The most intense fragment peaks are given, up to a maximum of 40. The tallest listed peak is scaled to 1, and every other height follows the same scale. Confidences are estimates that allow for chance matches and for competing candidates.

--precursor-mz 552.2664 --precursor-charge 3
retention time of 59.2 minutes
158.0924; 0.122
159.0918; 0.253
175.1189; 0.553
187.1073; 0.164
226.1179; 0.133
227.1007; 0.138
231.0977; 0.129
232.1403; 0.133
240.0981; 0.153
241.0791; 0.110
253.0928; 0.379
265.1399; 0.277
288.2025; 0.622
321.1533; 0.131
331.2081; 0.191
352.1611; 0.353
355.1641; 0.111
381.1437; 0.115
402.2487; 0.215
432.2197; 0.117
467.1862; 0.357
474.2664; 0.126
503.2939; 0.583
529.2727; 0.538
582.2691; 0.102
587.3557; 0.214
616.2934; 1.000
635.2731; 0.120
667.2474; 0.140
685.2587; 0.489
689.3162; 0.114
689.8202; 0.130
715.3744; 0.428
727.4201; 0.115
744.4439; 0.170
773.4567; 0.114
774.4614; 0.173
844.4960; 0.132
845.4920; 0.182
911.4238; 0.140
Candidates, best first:
1. VDHSMDPEQLTAVGR - secure, 99%
PTMs: none | Chemical formula: C68H111N21O25S | Calculated mass: 1653.7781 Da | Species: Cupriavidus metallidurans | Observed mass: 1653.777 Da | Residues the ladder does not order: V1-H3, S4-D6, P7-E8, Q9-L10
Marked peaks: y1-NH3 = 158.09 | y1 = 175.12 | a2 = 187.11 | y2 = 232.14 | y3 = 331.21 | b3 = 352.16 | int PEQ = 355.16 | y4 = 402.25 | y5 = 503.29 | b6-H2O = 667.25 | b6 = 685.26 | y7 = 744.44

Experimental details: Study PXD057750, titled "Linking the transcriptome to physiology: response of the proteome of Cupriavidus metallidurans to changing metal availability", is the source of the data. The material is from Cupriavidus metallidurans CH34. Sample details: medium: Tris-buffered mineral salt medium with sodium gluconate. The protein sample was treated with trypsin for digestion. Instrument: Orbitrap Exploris 480; fragmentation: HCD.